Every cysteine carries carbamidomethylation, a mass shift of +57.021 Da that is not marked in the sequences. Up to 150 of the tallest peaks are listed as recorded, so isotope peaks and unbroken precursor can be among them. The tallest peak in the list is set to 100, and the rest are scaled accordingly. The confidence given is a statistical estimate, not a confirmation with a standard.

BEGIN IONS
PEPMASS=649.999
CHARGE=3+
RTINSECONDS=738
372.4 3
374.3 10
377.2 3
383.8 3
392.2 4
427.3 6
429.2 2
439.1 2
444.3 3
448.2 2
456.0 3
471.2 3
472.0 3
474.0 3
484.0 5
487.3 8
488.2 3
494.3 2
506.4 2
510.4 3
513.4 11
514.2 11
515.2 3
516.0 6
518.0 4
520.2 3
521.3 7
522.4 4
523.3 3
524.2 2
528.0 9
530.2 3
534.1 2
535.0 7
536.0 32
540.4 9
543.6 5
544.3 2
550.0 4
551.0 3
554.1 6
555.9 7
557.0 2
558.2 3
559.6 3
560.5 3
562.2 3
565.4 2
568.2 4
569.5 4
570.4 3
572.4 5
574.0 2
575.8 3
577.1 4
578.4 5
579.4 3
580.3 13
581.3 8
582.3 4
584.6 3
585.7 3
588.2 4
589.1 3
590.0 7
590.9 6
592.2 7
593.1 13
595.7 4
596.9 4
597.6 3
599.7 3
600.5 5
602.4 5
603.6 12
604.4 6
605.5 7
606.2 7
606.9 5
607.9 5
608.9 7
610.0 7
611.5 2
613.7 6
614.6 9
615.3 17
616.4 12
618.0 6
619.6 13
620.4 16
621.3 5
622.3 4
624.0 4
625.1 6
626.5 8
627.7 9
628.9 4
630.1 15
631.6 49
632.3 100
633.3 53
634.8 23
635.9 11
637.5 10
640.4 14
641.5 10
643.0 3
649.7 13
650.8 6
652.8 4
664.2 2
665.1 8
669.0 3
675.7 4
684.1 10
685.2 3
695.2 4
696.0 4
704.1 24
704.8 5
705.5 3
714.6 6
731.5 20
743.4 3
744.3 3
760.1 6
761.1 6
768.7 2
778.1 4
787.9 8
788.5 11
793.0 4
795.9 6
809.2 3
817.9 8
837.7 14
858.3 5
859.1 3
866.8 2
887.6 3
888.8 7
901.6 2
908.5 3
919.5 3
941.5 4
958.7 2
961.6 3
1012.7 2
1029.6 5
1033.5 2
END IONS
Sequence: TAGGAYVPAMADENIIVQK
Reliability: 90%
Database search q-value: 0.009 | Neutral mass: 1946.975 Da | Cleavage: one end was not made by the enzyme | Order not shown by the fragments: T1-Y6, P8-M10, A11-I15, Q18-K19
Fragment matches:
y3 374.3
b6 521.3
b7 620.4
b7+i 621.3
b15(2+) 731.5
b17(2+) 837.7
b10 919.5
y9 1029.6

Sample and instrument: The sample was prepared from Mus musculus. Recorded for this sample: strain: Neuro2a; material: cells; treatment: biotin; extract: streptavidin pull-down, SDS-PAGE gel slice, in-gel trypsin digest; method: nanoLC C18, LTQ-Orbitrap Velos Pro, data-dependent CID. The sample was digested using trypsin. Expect fragment mass errors of up to 0.5 m/z.